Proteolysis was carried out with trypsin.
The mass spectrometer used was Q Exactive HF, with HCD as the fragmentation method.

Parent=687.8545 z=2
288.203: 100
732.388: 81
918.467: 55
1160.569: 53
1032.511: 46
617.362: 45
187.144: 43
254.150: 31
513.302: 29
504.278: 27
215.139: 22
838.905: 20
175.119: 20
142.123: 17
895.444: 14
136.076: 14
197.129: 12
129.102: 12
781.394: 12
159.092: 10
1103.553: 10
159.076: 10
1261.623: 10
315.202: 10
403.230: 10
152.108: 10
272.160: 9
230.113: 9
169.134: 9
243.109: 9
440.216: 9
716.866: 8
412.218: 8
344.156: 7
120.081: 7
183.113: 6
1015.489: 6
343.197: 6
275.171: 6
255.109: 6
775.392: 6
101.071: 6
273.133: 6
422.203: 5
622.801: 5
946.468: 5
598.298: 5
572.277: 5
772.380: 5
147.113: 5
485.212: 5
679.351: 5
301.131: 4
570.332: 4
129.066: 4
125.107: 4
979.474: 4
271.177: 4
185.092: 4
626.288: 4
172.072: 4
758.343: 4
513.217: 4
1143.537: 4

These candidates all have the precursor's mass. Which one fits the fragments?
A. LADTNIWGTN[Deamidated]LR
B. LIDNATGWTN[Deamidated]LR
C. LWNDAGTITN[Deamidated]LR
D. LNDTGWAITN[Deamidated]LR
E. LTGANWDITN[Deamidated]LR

Choose E, LTGANWDITN[Deamidated]LR. b and y ions matched to peaks: 5 for A, 5 for B, 7 for C, 7 for D and 15 for E.

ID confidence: very strong
Assigned peaks: 175.119 = y1, 288.203 = y2, 403.230 = y3, 504.278 = y4, 617.362 = y5, 732.388 = y6, 918.467 = y7, 1032.511 = y8, 1103.553 = y9, 1160.569 = y10, 1261.623 = y11, 215.139 = b2, 272.160 = b3, 343.197 = b4, 758.343 = b7, 271.177 = y2-NH3, 1015.489 = y8-NH3, 1143.537 = y10-NH3, 572.277 = y10-NH3^2, 622.801 = y11-NH3^2, 197.129 = b2-H2O, 254.150 = b3-H2O, 440.216 = b5-NH3, 626.288 = b6-NH3, 187.144 = a2, 315.202 = a4, 101.071 = internal GA-CO, 129.066 = internal GA, 159.076 = internal TG, 230.113 = internal TGA, 243.109 = internal GAN, 273.133 = internal NW-CO, 301.131 = internal NW, 344.156 = internal TGAN, 159.092 = immonium W